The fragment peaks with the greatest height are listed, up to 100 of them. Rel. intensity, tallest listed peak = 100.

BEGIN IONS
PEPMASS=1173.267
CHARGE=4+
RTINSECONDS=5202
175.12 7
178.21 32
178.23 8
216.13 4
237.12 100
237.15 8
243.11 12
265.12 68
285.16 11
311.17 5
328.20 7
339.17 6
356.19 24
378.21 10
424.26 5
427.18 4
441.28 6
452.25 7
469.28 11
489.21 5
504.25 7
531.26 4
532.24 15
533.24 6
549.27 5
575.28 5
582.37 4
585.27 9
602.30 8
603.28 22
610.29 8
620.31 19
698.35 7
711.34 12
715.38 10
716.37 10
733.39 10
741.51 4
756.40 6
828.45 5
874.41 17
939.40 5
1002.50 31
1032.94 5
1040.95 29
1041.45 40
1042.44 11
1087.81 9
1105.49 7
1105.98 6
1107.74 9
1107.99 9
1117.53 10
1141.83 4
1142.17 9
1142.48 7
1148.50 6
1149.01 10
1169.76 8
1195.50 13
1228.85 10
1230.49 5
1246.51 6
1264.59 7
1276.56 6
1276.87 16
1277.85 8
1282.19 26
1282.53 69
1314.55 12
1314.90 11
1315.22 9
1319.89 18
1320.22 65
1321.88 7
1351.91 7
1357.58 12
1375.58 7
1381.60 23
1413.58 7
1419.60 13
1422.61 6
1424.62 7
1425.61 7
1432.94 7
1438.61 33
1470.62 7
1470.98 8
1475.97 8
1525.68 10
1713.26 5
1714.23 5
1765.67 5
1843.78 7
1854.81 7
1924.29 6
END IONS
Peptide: TYLGNALIC(cam)TC(cam)YGGSRGFNC(cam)ESKPEAEETC(cam)FDKYTGNTYR [0.99]
Modified residues: carbamidomethylation on C9, carbamidomethylation on C11, carbamidomethylation on C20 and carbamidomethylation on C30
Molecular formula: C199H297N55O69S4
Monoisotopic mass: 4689.0305 Da
Share of listed intensity explained: 62%
Bonds covered: 20 of 39
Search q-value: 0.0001
Taxon: Macaca mulatta
Observed mass: 4689.039 Da
Residues the ladder does not order: T1-Y2, G4-N5, T10-C11, Y12-E21, S22-K23, P24-E25, A26-E28, G36-Y39
Annotated peaks:
y1+	175.12
int(SK)	216.13
a2+	237.12
int(GNA)	243.11
b2+	265.12
int(LGN)	285.16
int(LGNA)	356.19
b3+	378.21
int(PEAE)	427.18
b5-H2O+	531.26
b5-NH3+	532.24
b5+	549.27
b6-H2O+	602.30
b6-NH3+	603.28
y5+	610.29
b6+	620.31
y6+	711.34
b7-H2O+	715.38
b7-NH3+	716.37
b7+	733.39
b8-H2O+	828.45
y7+	874.41
y8+	1002.50
y17++	1040.95
y17++ 13C	1041.45
y9+	1117.53
y29+++	1141.83
y29+++ 13C	1142.17
y19++	1148.50
y31+++	1228.85
y10+	1264.59
y32+++	1282.19
y32+++ 13C	1282.53
y33+++	1319.89
y33+++ 13C	1320.22
y34+++	1357.58
y11+	1424.62
y11+ 13C	1425.61
b13-NH3+	1470.62
y38+++	1475.97
y12+	1525.68
y15+	1854.81

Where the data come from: The sample derives from Macaca mulatta. Recorded for this sample: material: depleted plasma; health: cortical injury of primary motor cortex; time: 14 days after injury (before second infusion). The digesting enzyme was trypsin. Peptides were fragmented with HCD and the spectra were recorded on Orbitrap Fusion Lumos.